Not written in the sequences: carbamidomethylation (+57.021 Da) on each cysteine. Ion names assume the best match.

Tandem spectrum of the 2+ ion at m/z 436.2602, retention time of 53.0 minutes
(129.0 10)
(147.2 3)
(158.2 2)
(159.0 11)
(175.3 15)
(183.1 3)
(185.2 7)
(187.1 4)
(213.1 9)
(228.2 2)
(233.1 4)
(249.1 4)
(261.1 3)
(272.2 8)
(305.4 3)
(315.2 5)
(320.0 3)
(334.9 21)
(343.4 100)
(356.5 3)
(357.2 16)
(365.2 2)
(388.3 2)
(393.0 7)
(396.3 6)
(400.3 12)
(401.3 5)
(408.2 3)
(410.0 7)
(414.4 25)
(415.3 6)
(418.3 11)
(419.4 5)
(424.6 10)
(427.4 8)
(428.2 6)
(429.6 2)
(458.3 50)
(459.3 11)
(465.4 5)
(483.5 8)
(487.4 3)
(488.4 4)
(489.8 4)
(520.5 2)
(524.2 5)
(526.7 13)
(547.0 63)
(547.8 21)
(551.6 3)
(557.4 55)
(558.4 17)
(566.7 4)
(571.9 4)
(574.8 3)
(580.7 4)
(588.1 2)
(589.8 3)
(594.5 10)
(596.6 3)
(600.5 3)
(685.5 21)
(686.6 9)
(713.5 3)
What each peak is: 158.2: y_1-NH3, 159.0: Imm-W, 175.3: y_1, 272.2: y_2, 315.2: b_3, 343.4: y_5(2+), 396.3: b_4-H2O, 414.4: b_4, 415.3: b_4 isotope, 427.4: precursor-H2O(2+), 458.3: y_3, 459.3: y_3 isotope, 557.4: y_4, 558.4: y_4 isotope, 600.5: b_5, 685.5: y_5, 686.6: y_5 isotope
Interpretation: SVKVWPR
P(correct): 0.99
Next best: none found
Molecular formula: C41H66N12O9
Theoretical neutral mass: 870.5076 Da
Explained intensity: 51%
Stretches of unproven order: S1-V2

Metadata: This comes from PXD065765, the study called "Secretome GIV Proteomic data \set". Sample origin: Grouper iridovirus. Grouper kidney cells infected with GIV (MOI 0.1, 24 h); supernatant filtered through 0.1 µm, concentrated on 3 kDa centrifugal filters, trypsin digested; label-free LC-MS/MS on LTQ Orbitrap Velos. Sample conditions: strain: grouper kidney (GK) cell line; material: culture supernatant (secretome); treatment: Grouper iridovirus infection; dose: MOI 0.1; time: 24 hours post infection; extract: 0.1 µm filtered, 3 kDa concentrated supernatant proteins. Enzymatic digestion was performed using trypsin. Mass spectrometer: LTQ Orbitrap Velos. Fragmentation method: CID. Expect fragment mass errors of up to 0.5 m/z.